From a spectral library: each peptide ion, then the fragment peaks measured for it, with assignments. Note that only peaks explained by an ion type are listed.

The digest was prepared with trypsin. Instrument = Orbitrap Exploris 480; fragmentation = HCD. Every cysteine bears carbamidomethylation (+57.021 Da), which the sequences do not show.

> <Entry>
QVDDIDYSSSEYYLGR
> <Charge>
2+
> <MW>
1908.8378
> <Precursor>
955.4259
m/z	INTENSITY	annotation
136.076	214	immonium Y
175.119	142	y1
200.139	690	a2
210.123	121	b2-H2O
211.107	184	b2-NH3
228.134	194	b2
231.061	189	internal DD
232.140	218	y2
325.151	129	b3-H2O
326.133	166	b3-NH3
330.128	60	internal VDD
343.161	72	b3
344.145	108	internal DDI
345.224	154	y3
440.177	388	b4-H2O
441.162	471	b4-NH3
458.187	233	b4
553.263	84	b5-H2O
554.248	130	b5-NH3
668.286	176	b6-H2O
671.354	212	y5
800.396	87	y6
887.422	189	y7
946.421	258	prec-H2O(2+)
946.921	372	prec-NH3(2+)
974.458	375	y8
1061.489	782	y9
1224.552	625	y10
1322.556	76	y11-NH3
1339.579	1000	y11
1452.660	227	y12
1567.689	150	y13
1682.728	485	y14
Conf.: 0.99